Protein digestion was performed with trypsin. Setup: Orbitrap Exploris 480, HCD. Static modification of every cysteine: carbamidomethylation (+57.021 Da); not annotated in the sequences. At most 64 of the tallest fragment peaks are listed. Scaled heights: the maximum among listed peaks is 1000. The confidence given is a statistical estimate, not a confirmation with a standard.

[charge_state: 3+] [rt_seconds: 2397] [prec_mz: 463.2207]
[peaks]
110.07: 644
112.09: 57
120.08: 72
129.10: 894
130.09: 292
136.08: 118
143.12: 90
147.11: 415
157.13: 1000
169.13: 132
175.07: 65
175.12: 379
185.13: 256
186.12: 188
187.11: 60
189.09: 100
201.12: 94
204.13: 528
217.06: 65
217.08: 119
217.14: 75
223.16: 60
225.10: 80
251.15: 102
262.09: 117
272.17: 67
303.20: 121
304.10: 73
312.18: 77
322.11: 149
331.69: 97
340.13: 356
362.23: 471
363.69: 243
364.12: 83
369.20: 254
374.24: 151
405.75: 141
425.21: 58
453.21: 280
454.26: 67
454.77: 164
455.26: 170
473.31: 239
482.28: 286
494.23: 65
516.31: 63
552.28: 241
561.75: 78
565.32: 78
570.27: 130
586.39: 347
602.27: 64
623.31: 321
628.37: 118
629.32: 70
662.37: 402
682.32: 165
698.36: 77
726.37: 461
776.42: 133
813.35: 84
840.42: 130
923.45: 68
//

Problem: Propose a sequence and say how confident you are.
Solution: ALSEM(ox)NPM(ox)LGHR
Est. probability: 0.99

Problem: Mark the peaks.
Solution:
110.07: H immonium
112.09: R-NH3 immonium
157.13: a2
175.12: y1
185.13: b2
312.18: y2
331.69: y6-CH4SO++
363.69: y6++
364.12: int(SEM(ox))
369.20: y3
482.28: y4
494.23: y8++
565.32: y5-CH4SO
570.27: y10-CH4SO++
602.27: y10++
629.32: y5
662.37: y6-CH4SO
726.37: y6
776.42: y7-CH4SO
840.42: y7
923.45: y8-CH4SO

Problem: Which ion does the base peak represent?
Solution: m/z 157.13: a2, the first 2 residues (AL), charge 1+, minus CO.